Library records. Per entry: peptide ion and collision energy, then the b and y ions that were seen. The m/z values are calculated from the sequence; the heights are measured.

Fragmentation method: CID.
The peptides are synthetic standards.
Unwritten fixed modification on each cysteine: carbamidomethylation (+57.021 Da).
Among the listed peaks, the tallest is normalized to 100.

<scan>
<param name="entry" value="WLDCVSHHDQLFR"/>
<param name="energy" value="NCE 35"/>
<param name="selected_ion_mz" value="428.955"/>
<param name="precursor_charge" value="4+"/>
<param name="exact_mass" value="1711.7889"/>
<MZ>161.597 175.119 218.139 272.477 282.169 300.171 322.187 339.682 347.174 380.197 384.163 408.212 415.198 433.540 435.271 449.697 471.882 476.741 509.577 513.566 518.227 520.257 563.330 569.791 575.228 639.770 649.807 674.297 678.357 696.312 707.320 761.329 815.416 898.388 952.475</MZ>
<rel_int>1 2 1 9 2 5 13 2 6 6 5 6 8 9 13 3 76 20 100 2 4 42 6 12 7 3 7 2 2 1 3 1 4 1 1</rel_int>
<ion>"y2^2+" "y1" "y3^2+" "y6^3+" "y4^2+" "b2" "y2" "y5^2+" "y8^3+" "y9^3+" "b9^3+" "y6^2+" "b3" "y10^3+" "y3" "b7^2+" "y11^3+" "y7^2+" "y12^3+" "b12^3+" "b8^2+" "y8^2+" "y4" "y9^2+" "b4" "b10^2+" "y10^2+" "b5" "y5" "b11^2+" "y11^2+" "b6" "y6" "b7" "y7"</ion>
</scan>

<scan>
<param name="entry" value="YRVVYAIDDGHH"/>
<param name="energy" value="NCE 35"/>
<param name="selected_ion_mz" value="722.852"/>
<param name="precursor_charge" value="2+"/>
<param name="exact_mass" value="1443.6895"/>
<MZ>293.136 320.172 347.151 350.157 419.240 433.250 465.184 518.309 548.277 563.270 580.211 641.320 645.317 681.372 693.295 752.409 764.332 865.493 927.396 980.520 1026.464 1095.547 1125.532 1152.568 1289.627</MZ>
<rel_int>3 5 1 16 4 1 34 11 1 2 16 1 64 12 10 13 9 33 12 94 4 92 9 39 100</rel_int>
<ion>"y2" "b2" "y6^2+" "y3" "b3" "b7^2+" "y4" "b4" "b9^2+" "y10^2+" "y5" "y11^2+" "b11^2+" "b5" "y6" "b6" "y7" "b7" "y8" "b8" "y9" "b9" "y10" "b10" "b11"</ion>
</scan>

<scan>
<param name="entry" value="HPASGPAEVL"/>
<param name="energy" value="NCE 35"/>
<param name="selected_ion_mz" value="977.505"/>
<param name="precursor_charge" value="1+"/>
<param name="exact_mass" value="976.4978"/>
<MZ>306.156 360.213 393.188 431.250 450.210 528.303 585.324 618.299 672.356 743.393 747.342 840.446 846.410</MZ>
<rel_int>1 1 1 1 8 11 17 3 32 93 16 100 55</rel_int>
<ion>"b3" "y3" "b4" "y4" "b5" "y5" "y6" "b7" "y7" "y8" "b8" "y9" "b9"</ion>
</scan>

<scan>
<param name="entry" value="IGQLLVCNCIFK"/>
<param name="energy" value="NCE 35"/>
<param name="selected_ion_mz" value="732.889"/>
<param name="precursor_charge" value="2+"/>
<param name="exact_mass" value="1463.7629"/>
<MZ>294.181 299.171 407.265 412.255 421.188 470.723 525.340 527.265 567.296 583.807 624.408 647.836 676.347 681.339 784.439 841.370 898.482 940.438 1053.522 1058.512 1166.606 1171.596 1294.665 1318.665 1351.686</MZ>
<rel_int>8 18 4 15 1 1 22 1 8 2 21 5 4 18 5 85 2 100 47 3 17 9 1 7 1</rel_int>
<ion>"y2" "b3" "y3" "b4" "y6^2+" "y7^2+" "b5" "y8^2+" "y4" "y9^2+" "b6" "y10^2+" "y11^2+" "y5" "b7" "y6" "b8" "y7" "y8" "b9" "y9" "b10" "y10" "b11" "y11"</ion>
</scan>

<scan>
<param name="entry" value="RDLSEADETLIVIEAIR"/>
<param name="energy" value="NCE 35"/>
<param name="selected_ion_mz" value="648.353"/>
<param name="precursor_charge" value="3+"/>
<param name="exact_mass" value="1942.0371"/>
<MZ>175.119 272.135 288.203 350.721 359.240 385.219 394.183 407.263 458.704 463.805 472.251 488.283 509.228 514.329 565.770 578.850 601.294 601.367 622.312 671.846 671.882 672.331 700.435 728.388 779.920 787.358 792.909 813.519 828.428 836.462 884.970 916.401 926.603 1017.448 1027.651 1130.532 1156.694 1243.616 1271.721 1342.685 1342.758</MZ>
<rel_int>1 1 33 2 28 1 1 7 1 5 1 43 13 1 52 2 74 74 100 75 75 75 62 49 4 2 65 52 93 2 23 7 5 7 2 18 1 6 1 2 2</rel_int>
<ion>"y1" "b2" "y2" "y6^2+" "y3" "b3" "b7^2+" "y7^2+" "b8^2+" "y8^2+" "b4" "y4" "b9^2+" "y9^2+" "b10^2+" "y10^2+" "b5" "y5" "b11^2+" "b12^2+" "y12^2+" "b6" "y6" "b13^2+" "y14^2+" "b7" "b14^2+" "y7" "b15^2+" "y15^2+" "b16^2+" "b8" "y8" "b9" "y9" "b10" "y10" "b11" "y11" "b12" "y12"</ion>
</scan>

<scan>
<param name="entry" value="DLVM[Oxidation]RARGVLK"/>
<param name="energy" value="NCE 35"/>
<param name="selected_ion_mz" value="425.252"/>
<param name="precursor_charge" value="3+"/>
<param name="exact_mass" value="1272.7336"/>
<MZ>147.113 180.136 229.118 260.197 286.698 316.165 322.216 328.187 351.684 359.265 400.267 416.287 429.734 458.245 473.784 475.222 507.779 523.319 564.321 579.861 631.323 643.425 702.360 799.526 858.461 915.483 1014.551</MZ>
<rel_int>6 1 6 1 1 1 1 1 1 1 2 9 1 1 2 4 18 14 100 1 1 1 1 1 1 1 1</rel_int>
<ion>"y1" "y3^2+" "b2" "y2" "y5^2+" "b5^2+" "y6^2+" "b3" "b6^2+" "y3" "y7^2+" "y4" "b7^2+" "b8^2+" "y8^2+" "b4" "b9^2+" "y9^2+" "b10^2+" "y10^2+" "b5" "y6" "b6" "y7" "b7" "b8" "b9"</ion>
</scan>

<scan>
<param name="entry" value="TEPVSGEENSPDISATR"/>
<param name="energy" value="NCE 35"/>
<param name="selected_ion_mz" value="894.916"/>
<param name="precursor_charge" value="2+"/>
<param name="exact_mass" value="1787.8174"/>
<MZ>276.167 328.150 347.204 427.219 434.236 514.251 545.262 547.320 571.272 638.294 662.347 700.315 731.344 759.400 779.871 829.357 844.392 846.432 943.400 960.474 1030.432 1089.517 1127.485 1218.560 1242.512 1275.581 1355.596 1362.613 1442.628 1461.682 1513.665 1558.734 1614.713</MZ>
<rel_int>1 1 1 2 6 1 1 3 1 1 1 2 1 12 100 2 1 5 3 5 5 5 1 2 1 6 4 9 1 1 1 1 1</rel_int>
<ion>"y2" "b3" "y3" "b4" "y4" "b5" "y10^2+" "y5" "b6" "y12^2+" "y6" "b7" "y14^2+" "y7" "y15^2+" "b8" "y16^2+" "y8" "b9" "y9" "b10" "y10" "b11" "y11" "b12" "y12" "b13" "y13" "b14" "y14" "b15" "y15" "b16"</ion>
</scan>

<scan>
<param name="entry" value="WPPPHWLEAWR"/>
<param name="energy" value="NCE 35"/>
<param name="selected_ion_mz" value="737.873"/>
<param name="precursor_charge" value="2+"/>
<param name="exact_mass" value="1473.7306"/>
<MZ>284.139 308.156 361.198 381.192 401.195 432.235 478.245 499.254 522.259 547.780 557.777 561.278 596.307 615.304 644.833 650.817 674.362 801.383 860.441 914.467 997.500 1043.510 1094.553 1114.547 1191.606 1288.659 1300.626</MZ>
<rel_int>4 1 1 3 1 4 1 11 1 5 1 2 100 1 41 1 5 1 5 1 2 2 6 1 46 1 1</rel_int>
<ion>"b2" "b5^2+" "y2" "b3" "b6^2+" "y3" "b4" "y7^2+" "b8^2+" "y8^2+" "b9^2+" "y4" "y9^2+" "b5" "y10^2+" "b10^2+" "y5" "b6" "y6" "b7" "y7" "b8" "y8" "b9" "y9" "y10" "b10"</ion>
</scan>

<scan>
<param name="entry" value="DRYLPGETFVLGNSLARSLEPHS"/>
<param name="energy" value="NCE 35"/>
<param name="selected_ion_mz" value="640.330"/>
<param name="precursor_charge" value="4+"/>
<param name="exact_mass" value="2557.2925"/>
<MZ>218.103 235.106 243.109 272.135 299.491 323.171 335.164 337.186 340.162 366.196 404.211 413.214 416.203 423.218 435.199 448.733 466.727 469.204 493.935 505.275 540.261 542.958 548.283 576.641 582.288 589.796 605.812 619.655 634.323 645.336 646.338 659.678 669.320 671.013 674.848 690.865 697.372 702.357 708.708 731.870 740.387 740.399 775.386 813.934 818.424 825.421 831.400 831.928 864.457 867.446 896.458 932.447 945.497 957.489 989.013 1009.543 1045.555 1062.558 1079.516 1096.575 1144.089 1158.603 1178.584 1210.617 1267.639 1291.668 1380.723 1462.733</MZ>
<rel_int>1 7 6 1 1 2 1 2 17 1 2 7 5 2 1 9 9 16 8 9 24 10 12 14 22 49 62 15 2 2 14 8 5 7 8 100 22 4 6 8 61 61 10 13 18 8 9 13 17 10 3 12 3 1 7 3 2 9 8 1 1 1 4 1 1 1 1 1</rel_int>
<ion>"b3^2+" "y4^2+" "y2" "b2" "y8^3+" "b5^2+" "y6^2+" "y9^3+" "y3" "y10^3+" "y11^3+" "y7^2+" "b7^2+" "y12^3+" "b3" "y8^2+" "b8^2+" "y4" "y14^3+" "y9^2+" "b9^2+" "y15^3+" "b4" "y16^3+" "y5" "b10^2+" "y11^2+" "y17^3+" "y12^2+" "b5" "b11^2+" "b18^3+" "y6" "y19^3+" "b12^2+" "y13^2+" "b19^3+" "b6" "y20^3+" "b13^2+" "b20^3+" "y14^2+" "b14^2+" "y15^2+" "b22^3+" "y7" "b7" "b15^2+" "y16^2+" "b16^2+" "y8" "b8" "b17^2+" "y18^2+" "b18^2+" "y9" "b19^2+" "y20^2+" "b9" "y10" "y21^2+" "b21^2+" "b10" "y11" "y12" "b11" "y13" "b13"</ion>
</scan>

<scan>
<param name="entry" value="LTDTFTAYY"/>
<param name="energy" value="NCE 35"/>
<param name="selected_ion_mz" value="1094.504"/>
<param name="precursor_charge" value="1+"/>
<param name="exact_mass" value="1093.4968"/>
<MZ>330.166 345.145 416.182 431.214 517.229 578.282 664.298 679.330 750.367 765.345 880.372 913.430 981.420</MZ>
<rel_int>1 1 1 3 2 8 2 20 40 1 1 100 1</rel_int>
<ion>"b3" "y2" "y3" "b4" "y4" "b5" "y5" "b6" "b7" "y6" "y7" "b8" "y8"</ion>
</scan>

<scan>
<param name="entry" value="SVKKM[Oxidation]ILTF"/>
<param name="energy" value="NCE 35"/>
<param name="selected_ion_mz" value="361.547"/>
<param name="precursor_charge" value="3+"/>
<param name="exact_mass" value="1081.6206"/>
<MZ>158.105 166.086 187.108 222.152 267.134 295.670 315.203 352.212 380.218 384.720 408.754 443.298 448.767 459.278 493.302 498.302 590.333 703.417 768.432</MZ>
<rel_int>1 38 10 1 5 1 2 19 1 1 10 1 5 100 1 1 1 1 1</rel_int>
<ion>"b3^2+" "y1" "b2" "b4^2+" "y2" "b5^2+" "b3" "b6^2+" "y3" "y6^2+" "b7^2+" "b4" "y7^2+" "b8^2+" "y4" "y8^2+" "b5" "b6" "y6"</ion>
</scan>